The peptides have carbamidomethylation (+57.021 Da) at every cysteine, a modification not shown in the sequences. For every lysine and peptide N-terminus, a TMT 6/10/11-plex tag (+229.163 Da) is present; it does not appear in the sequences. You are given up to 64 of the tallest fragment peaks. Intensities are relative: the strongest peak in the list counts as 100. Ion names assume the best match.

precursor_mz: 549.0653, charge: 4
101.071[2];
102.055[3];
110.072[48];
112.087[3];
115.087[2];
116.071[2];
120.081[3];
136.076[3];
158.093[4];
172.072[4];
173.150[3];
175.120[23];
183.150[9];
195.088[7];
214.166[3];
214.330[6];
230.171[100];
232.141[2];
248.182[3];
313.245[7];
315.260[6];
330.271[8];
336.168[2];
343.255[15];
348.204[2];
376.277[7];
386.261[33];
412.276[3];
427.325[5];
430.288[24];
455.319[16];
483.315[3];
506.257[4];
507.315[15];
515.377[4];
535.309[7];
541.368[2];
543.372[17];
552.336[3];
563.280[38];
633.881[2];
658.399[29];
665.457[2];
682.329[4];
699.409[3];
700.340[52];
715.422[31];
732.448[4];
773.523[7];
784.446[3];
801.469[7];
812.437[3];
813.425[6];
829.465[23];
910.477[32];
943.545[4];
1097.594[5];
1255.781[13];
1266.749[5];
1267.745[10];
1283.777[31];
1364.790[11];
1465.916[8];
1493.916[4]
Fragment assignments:
  175.120 y1
  506.257 y4
  563.280 y5
  700.340 y6
  813.425 y7
  910.477 y8
  1267.745 y9
  1364.790 y10
  343.255 b1
  430.288 b2
  543.372 b3
  658.399 b4
  715.422 b5
  829.465 b6
  1283.777 b8
  1493.916 b10
  158.093 y1-NH3
  682.329 y6-H2O
  412.276 b2-H2O
  812.437 b6-NH3
  1266.749 b8-NH3
  633.881 b8-NH3++
  315.260 a1
  515.377 a3
  801.469 a6
  1255.781 a8
  1465.916 a10
  172.072 int(GN)
  195.088 int(HG)
  348.204 int(PIH)
  427.325 int(PK-CO)
  455.319 int(PK)
  665.457 int(PKPI)
  102.055 immonium E
  110.072 immonium H
  112.087 immonium R-NH3
  230.171 intact tag
Suggested sequence: LSLDGNPKPIHGTTER
Est. probability: 99%
Elemental formula: C90[13C]8H163N25[15N]2O29
Monoisotopic mass: 2192.2319 Da
Precursor error: +0.1 ppm
Explained intensity: 80%
Source protein: SPATS2-like protein (SPATS2L, Q9NUQ6)
Residues: 158-173
Species: Homo sapiens

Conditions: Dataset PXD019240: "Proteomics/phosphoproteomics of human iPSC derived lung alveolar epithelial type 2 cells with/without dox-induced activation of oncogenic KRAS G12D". This sample is of Homo sapiens origin. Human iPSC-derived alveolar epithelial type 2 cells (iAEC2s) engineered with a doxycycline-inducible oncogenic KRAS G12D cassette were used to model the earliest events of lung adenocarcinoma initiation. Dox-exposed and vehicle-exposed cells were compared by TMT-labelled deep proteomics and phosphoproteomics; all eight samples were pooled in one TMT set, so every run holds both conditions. Sample conditions: strain: iPSC line with NKX2-1 GFP and SFTPC tdTomato reporters; material: iPSC-derived alveolar epithelial type 2 cells; genotype: doxycycline-inducible KRAS G12D in AAVS1; extract: whole proteome; tmt mix: doxycycline vs vehicle. The protease used was trypsin. For these measurements the instrument was Q Exactive HF-X. Fragment peaks have been charge-reduced to 1+ wherever their charge could be determined.